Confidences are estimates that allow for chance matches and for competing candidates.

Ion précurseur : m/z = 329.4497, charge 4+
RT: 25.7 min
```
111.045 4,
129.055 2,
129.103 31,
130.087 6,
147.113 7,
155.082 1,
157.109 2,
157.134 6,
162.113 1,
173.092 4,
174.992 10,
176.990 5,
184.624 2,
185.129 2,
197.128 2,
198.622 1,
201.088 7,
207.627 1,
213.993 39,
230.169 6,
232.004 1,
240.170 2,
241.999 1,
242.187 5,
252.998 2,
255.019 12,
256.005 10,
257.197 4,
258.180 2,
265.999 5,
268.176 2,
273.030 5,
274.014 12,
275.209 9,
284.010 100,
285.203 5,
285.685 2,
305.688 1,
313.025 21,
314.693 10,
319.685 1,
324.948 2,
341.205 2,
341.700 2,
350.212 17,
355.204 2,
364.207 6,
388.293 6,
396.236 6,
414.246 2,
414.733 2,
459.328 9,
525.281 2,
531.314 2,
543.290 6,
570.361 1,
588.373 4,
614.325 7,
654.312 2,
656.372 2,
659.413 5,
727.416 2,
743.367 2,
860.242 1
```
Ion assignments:
y1	147.113
y2	275.209
y3	388.293
y4	459.328
y4(2+)	230.169
y5	588.373
y6	659.413
b2	285.203
b3	414.246
b3(2+)	207.627
b4	543.290
b5	656.372
b6	727.416
b6(2+)	364.207
y1-H2O	129.103
y1-NH3	130.087
y2-H2O	257.197
y2-NH3	258.180
y5-H2O	570.361
y5-H2O(2+)	285.685
b2-NH3	268.176
b3-H2O	396.236
b3-H2O(2+)	198.622
b4-H2O	525.281
b5-H2O(2+)	319.685
b6-H2O(2+)	355.204
precursor-H2O(4+)	324.948
Possible identities:
- RKEELAEALKK (confidence 99%)
Chemical formula: C57H103N17O18
Mass error: +2.3 ppm
Share of listed intensity explained: 30%
Bond coverage: 9 of 10
From protein: DNA replication licensing factor MCM4 (MCM4, P33991)
Position in protein: 797-807
Protein's organism: Homo sapiens
Measured neutral mass: 1313.770 Da

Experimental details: The specimen is from Homo sapiens. Proteins were proteolysed with trypsin. Fragmentation by HCD.